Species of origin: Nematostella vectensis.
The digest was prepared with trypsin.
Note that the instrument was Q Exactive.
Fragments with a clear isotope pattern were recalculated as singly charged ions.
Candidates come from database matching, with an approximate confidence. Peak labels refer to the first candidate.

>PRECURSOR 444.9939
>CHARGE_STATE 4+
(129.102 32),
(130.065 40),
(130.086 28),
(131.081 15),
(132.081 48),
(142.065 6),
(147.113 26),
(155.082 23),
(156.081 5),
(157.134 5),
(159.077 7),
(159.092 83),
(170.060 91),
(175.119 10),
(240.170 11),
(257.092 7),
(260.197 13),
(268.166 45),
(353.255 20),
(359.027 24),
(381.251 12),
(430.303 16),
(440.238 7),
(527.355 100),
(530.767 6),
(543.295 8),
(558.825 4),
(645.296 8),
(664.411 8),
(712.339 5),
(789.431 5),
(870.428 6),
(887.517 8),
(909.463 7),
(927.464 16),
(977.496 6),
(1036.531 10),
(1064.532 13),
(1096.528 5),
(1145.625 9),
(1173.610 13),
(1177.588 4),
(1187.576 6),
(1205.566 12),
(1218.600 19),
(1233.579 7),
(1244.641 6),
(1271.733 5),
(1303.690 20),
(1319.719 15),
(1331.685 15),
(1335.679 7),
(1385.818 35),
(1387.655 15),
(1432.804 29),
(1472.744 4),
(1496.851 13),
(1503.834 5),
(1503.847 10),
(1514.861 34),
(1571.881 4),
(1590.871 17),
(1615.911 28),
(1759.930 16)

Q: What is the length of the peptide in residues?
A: Residue count: 15.

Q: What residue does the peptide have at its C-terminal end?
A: It is lysine (K).

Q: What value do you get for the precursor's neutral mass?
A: 1775.946 Da, found by subtracting 1.00728 from the m/z and multiplying the difference by 4.

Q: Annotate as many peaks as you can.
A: y1 at 147.113; y2 at 260.197; y4 at 430.303; y5 at 527.355; y6 at 664.411; y11 at 1319.719; y12 at 1432.804; y13 at 1503.847; y14 at 1590.871; y1-H2O at 129.102; y1-NH3 at 130.086; b6-NH3 at 712.339; b9-NH3 at 1096.528; b10-NH3 at 1233.579; b12-NH3 at 1387.655; internal PGL at 268.166; internal PGLI at 381.251; internal RWP at 440.238; imm W at 159.092

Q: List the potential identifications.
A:
1. WSAIDRWPTHPGLIK	very strong, 99%